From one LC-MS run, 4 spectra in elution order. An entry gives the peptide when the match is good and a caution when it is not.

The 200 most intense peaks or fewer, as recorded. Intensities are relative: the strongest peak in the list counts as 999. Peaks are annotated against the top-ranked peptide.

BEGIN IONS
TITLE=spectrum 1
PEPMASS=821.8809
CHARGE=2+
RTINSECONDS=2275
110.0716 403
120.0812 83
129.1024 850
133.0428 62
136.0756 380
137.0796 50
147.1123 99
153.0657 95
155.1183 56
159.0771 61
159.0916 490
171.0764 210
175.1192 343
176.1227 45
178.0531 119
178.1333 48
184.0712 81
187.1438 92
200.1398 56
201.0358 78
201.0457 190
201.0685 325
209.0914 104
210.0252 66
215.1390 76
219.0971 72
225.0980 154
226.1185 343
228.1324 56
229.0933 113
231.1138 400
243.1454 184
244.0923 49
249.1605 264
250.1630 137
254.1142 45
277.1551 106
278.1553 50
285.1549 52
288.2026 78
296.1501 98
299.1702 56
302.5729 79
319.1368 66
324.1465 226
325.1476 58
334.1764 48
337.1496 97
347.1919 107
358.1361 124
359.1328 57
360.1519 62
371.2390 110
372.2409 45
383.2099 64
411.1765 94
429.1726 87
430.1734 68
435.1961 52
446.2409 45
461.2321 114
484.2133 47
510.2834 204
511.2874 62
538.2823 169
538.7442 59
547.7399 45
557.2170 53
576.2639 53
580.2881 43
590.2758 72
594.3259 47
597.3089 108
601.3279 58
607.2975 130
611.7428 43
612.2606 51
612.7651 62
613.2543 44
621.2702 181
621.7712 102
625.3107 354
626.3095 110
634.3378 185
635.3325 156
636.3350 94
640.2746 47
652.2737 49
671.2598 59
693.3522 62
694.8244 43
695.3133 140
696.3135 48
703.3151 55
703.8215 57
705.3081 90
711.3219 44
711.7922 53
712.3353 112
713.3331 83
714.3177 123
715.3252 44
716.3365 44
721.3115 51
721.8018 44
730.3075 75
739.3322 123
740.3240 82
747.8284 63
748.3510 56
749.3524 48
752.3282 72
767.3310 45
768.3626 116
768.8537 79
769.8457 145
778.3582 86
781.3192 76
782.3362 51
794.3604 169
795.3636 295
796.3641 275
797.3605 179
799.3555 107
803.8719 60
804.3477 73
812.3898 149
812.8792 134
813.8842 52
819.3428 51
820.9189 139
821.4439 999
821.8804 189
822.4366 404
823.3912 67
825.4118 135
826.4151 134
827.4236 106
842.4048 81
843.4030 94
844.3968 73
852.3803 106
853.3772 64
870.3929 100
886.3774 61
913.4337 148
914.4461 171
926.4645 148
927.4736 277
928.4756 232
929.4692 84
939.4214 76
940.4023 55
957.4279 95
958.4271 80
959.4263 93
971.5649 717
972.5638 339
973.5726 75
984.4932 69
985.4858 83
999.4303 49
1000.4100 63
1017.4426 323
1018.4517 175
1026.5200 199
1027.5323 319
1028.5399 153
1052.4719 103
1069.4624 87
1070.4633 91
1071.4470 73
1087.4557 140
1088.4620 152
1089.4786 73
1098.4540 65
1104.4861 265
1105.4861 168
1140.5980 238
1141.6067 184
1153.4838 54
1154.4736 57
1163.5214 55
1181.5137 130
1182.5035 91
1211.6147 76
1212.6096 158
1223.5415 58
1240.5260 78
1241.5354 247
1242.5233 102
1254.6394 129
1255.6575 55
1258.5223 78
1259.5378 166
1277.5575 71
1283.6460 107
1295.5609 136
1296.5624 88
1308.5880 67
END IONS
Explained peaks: 110.0716 Imm-H, 159.0916 Imm-W, 187.1438 a2+, 215.1390 b2+, 219.0971 y2+, 347.1919 y3+, 383.2099 b3-H2O+, 411.1765 WHS internal, 461.2321 y4+, 510.2834 a4+, 511.2874 a4+ isotope, 538.2823 b4+, 557.2170 PTNDE internal, 590.2758 y5+, 597.3089 a5+, 607.2975 b5-H2O+, 612.2606 y11-H2O++, 612.7651 y11-NH3++, 621.2702 y11++, 621.7712 y11++ isotope, 625.3107 b5+, 626.3095 b5+ isotope, 671.2598 PTNDEN internal, 703.3151 b12-H2O++, 703.8215 b12-NH3++, 705.3081 y6+, 712.3353 b12++, 714.3177 y12++, 739.3322 b13-NH3++, 812.8792 p-NH3++, 819.3428 y7+, 999.4303 y9-H2O+, 1000.4100 y9-NH3+, 1017.4426 y9+, 1018.4517 y9+ isotope, 1052.4719 b9+, 1087.4557 y10-NH3+, 1088.4620 y10-NH3+ isotope, 1104.4861 y10+, 1105.4861 y10+ isotope, 1163.5214 b10-H2O+, 1181.5137 b10+, 1223.5415 y11-H2O+, 1241.5354 y11+, 1277.5575 b11-H2O+, 1295.5609 b11+, 1296.5624 b11+ isotope
Likeliest peptide: LTWHSPTNDENKAE picked at isotope +1 (confident)
Matched intensity: 25%; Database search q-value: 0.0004

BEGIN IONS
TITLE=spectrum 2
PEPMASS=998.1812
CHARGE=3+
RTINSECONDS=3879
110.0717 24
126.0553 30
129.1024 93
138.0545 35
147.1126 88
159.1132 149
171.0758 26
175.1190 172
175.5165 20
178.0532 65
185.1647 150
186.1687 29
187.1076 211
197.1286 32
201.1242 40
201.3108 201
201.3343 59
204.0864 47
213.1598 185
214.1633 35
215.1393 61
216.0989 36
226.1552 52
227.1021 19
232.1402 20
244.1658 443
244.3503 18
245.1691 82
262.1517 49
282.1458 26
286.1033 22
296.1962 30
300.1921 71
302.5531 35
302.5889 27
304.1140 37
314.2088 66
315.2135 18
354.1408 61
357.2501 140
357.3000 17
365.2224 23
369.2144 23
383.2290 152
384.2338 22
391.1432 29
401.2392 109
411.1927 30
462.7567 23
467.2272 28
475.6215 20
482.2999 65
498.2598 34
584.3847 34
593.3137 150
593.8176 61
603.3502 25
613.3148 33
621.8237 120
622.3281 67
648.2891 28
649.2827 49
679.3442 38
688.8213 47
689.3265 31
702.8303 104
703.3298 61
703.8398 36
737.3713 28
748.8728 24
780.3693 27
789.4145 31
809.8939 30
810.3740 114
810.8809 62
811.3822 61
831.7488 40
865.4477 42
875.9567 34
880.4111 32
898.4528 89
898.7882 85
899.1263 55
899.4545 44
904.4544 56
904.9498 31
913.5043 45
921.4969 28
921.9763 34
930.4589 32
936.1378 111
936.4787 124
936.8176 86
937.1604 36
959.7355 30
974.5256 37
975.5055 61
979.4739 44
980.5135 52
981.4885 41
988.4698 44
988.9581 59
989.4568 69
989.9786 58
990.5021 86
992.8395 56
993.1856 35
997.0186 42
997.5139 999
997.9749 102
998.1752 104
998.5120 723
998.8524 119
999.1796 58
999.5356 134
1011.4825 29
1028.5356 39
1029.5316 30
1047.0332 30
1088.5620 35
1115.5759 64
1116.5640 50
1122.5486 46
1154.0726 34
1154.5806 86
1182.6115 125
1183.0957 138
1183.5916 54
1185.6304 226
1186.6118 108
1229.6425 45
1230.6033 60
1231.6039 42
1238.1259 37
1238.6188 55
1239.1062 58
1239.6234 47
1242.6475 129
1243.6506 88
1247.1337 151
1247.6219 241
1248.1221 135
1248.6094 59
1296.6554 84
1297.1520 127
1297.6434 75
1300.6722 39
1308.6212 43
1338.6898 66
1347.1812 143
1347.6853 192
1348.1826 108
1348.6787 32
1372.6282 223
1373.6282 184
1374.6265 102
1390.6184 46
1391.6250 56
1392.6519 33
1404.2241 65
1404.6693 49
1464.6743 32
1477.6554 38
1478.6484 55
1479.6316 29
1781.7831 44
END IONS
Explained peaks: 110.0717 Imm-H, 159.1132 a2+, 175.1190 y1+, 187.1076 b2+, 296.1962 VIT-H2O internal, 300.1921 b3+, 314.2088 VIT internal, 315.2135 VIT internal isotope, 383.2290 b4-H2O+, 384.2338 b4-H2O+ isotope, 401.2392 b4+, 482.2999 b5-H2O+, 593.3137 y11++, 593.8176 y11++ isotope, 603.3502 y5+, 898.4528 y24+++, 898.7882 y24+++ isotope, 899.1263 y24+++ 2nd isotope, 899.4545 y24+++ 3rd isotope, 904.4544 b16++, 904.9498 b16++ isotope, 974.5256 y9+, 981.4885 y17-NH3++, 1088.5620 y10+, 1154.0726 y20++, 1154.5806 y20++ isotope, 1182.6115 y21++, 1185.6304 y11+, 1186.6118 b22-H2O++, 1238.1259 y22-H2O++, 1238.6188 y22-H2O++ isotope, 1247.1337 y22++, 1296.6554 y23++, 1297.1520 y23++ isotope, 1297.6434 y23++ 2nd isotope, 1347.1812 y24++, 1347.6853 y24++ isotope, 1348.1826 y24++ 2nd isotope, 1348.6787 y24++ 3rd isotope
Likeliest peptide: SVITVEGNTLH[+57.0215]EVQKDPNGGKETVIDR (unlikely); alternatively SVITVEGNTLHEVQKDPNGGKE[+57.0215]TVIDR (unlikely); alternatively SVITVEGNTLHEVQKDPNGGKETVID[+57.0215]R (unlikely)
The peaks do not settle the modification site.

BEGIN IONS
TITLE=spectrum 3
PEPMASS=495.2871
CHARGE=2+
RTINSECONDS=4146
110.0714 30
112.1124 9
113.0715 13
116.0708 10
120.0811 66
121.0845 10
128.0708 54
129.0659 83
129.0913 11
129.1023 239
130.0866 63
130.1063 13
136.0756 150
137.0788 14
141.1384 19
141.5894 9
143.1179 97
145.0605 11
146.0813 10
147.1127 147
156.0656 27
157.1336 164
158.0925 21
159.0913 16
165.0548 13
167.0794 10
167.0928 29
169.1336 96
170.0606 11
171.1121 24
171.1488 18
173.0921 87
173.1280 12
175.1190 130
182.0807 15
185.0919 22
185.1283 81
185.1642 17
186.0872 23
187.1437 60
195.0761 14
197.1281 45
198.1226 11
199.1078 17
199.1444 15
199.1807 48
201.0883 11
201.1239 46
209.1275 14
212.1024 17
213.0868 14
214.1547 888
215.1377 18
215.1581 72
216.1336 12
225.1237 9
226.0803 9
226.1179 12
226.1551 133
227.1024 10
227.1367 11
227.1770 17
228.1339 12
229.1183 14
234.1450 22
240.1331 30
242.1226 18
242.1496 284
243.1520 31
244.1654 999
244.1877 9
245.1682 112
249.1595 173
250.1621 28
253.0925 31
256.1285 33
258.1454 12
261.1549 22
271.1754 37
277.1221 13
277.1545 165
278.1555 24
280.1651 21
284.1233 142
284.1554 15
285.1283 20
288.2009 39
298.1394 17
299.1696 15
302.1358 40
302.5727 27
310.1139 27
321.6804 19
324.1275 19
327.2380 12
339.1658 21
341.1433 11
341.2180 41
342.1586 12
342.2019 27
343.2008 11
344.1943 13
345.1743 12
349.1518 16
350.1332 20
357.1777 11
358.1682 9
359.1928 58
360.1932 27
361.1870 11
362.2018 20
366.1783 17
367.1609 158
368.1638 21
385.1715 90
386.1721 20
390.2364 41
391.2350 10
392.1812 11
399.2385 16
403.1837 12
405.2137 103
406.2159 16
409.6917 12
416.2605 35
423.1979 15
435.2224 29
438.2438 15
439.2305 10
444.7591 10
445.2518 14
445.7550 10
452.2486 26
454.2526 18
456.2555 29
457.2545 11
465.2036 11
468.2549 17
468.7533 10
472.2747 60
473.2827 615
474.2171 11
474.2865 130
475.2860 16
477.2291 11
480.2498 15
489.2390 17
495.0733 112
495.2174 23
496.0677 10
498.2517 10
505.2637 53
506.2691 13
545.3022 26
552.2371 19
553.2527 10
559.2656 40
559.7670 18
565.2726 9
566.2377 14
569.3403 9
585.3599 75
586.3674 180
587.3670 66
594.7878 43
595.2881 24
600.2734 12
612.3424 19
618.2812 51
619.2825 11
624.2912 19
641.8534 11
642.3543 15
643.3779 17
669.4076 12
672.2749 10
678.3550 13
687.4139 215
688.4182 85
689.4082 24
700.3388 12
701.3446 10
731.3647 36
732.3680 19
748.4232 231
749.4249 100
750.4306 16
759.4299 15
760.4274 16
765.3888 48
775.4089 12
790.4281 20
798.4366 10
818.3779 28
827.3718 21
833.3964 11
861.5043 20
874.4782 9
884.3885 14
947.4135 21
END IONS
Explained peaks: 129.0659 b1+, 129.1023 y1-H2O+, 130.0866 y1-NH3+, 130.1063 y1-H2O+ isotope, 136.0756 Imm-Y, 137.0788 Imm-Y isotope, 147.1127 y1+, 185.0919 DP-CO internal, 199.1807 II-CO internal, 201.1239 ID-CO internal, 213.0868 DP internal, 214.1547 a2+, 215.1581 a2+ isotope, 226.1551 y2-H2O+, 227.1367 y2-NH3+, 227.1770 II internal, 229.1183 ID internal, 242.1496 b2+, 243.1520 b2+ isotope, 244.1654 y2+, 245.1682 y2+ isotope, 249.1595 LY-CO internal, 250.1621 LY-CO internal isotope, 277.1545 LY internal, 278.1555 LY internal isotope, 342.2019 IID internal, 359.1928 y3+, 360.1932 y3+ isotope, 390.2364 LYI internal, 405.2137 b3+, 406.2159 b3+ isotope, 472.2747 y4+, 505.2637 YIID internal, 506.2691 YIID internal isotope, 585.3599 y5+, 748.4232 y6+, 749.4249 y6+ isotope, 750.4306 y6+ 2nd isotope, 861.5043 y7+
Likeliest peptide: [+57.0215]-ALYIIDPK (probable)
Precursor mass error: +0.3 ppm; Matched intensity: 47%; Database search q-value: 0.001

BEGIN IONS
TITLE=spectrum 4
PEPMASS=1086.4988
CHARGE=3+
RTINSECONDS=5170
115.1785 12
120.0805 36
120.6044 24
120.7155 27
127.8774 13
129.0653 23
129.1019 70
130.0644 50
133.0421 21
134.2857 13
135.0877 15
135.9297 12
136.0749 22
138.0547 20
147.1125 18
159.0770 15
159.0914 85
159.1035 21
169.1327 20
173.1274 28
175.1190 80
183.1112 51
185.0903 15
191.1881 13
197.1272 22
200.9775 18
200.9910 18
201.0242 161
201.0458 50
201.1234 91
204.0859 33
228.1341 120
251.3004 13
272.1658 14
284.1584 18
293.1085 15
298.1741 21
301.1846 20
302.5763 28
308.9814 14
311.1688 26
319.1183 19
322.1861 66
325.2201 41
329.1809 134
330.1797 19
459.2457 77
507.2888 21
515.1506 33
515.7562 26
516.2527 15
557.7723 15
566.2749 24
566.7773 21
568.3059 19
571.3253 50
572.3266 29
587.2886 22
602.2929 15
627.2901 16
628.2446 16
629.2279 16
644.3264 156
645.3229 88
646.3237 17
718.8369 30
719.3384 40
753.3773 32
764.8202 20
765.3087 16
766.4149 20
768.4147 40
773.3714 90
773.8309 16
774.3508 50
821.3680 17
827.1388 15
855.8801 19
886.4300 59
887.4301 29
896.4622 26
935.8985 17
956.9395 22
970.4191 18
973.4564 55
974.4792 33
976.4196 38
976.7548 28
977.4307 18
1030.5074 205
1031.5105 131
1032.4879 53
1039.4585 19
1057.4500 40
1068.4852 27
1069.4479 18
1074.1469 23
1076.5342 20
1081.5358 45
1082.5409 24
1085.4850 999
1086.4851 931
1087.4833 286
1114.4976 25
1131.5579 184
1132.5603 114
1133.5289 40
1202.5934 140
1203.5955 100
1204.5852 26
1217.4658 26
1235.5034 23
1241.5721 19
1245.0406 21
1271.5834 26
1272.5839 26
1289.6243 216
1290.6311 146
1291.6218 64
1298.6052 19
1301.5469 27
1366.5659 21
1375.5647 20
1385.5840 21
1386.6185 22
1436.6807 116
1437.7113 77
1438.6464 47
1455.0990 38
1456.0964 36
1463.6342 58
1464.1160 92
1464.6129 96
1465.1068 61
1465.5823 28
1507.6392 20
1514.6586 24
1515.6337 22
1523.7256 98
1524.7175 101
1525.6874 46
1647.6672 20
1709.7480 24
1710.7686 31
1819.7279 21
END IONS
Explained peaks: 120.0805 Imm-F, 129.0653 b2+, 133.0421 Imm-C(cam), 159.0770 SA internal, 159.0914 Imm-W, 169.1327 PV-CO internal, 173.1274 VT-CO internal, 175.1190 y1+, 183.1112 VT-H2O internal, 197.1272 PV internal, 201.1234 VT internal, 228.1341 b3+, 298.1741 VTP internal, 301.1846 a4+, 311.1688 b4-H2O+, 322.1861 y2+, 325.2201 PVK internal, 329.1809 b4+, 459.2457 y3+, 507.2888 b6-H2O+, 515.7562 y9++, 557.7723 y10-NH3++, 566.2749 y10++, 566.7773 y10++ isotope, 568.3059 PVKDQ internal, 627.2901 y5-NH3+, 644.3264 y5+, 718.8369 y13++, 719.3384 y13++ isotope, 764.8202 b15-NH3++, 768.4147 b8+, 773.3714 y6+, 970.4191 y17-NH3++, 1030.5074 y9+, 1031.5105 y9+ isotope, 1131.5579 y10+, 1132.5603 y10+ isotope, 1202.5934 y11+, 1203.5955 y11+ isotope, 1235.5034 y22-NH3++, 1241.5721 b12+, 1289.6243 y12+, 1290.6311 y12+ isotope, 1298.6052 b13+, 1301.5469 y23++, 1436.6807 y13+, 1463.6342 y26++, 1523.7256 y14+, 1524.7175 y14+ isotope
Likeliest peptide: GAVTPVKDQGQC[+57.0215]GSC[+57.0215]WSFSATGSLEGQHFR picked at isotope +3 (confident)
Matched intensity: 39%; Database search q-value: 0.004

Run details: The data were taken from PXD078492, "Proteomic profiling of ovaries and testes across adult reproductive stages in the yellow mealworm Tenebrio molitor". Sample: Tenebrio molitor. Recorded for this sample: material: ovary; time: 1 days post-eclosion. The enzyme used for digestion was trypsin. Spectra from Q Exactive HF, fragmentation method HCD.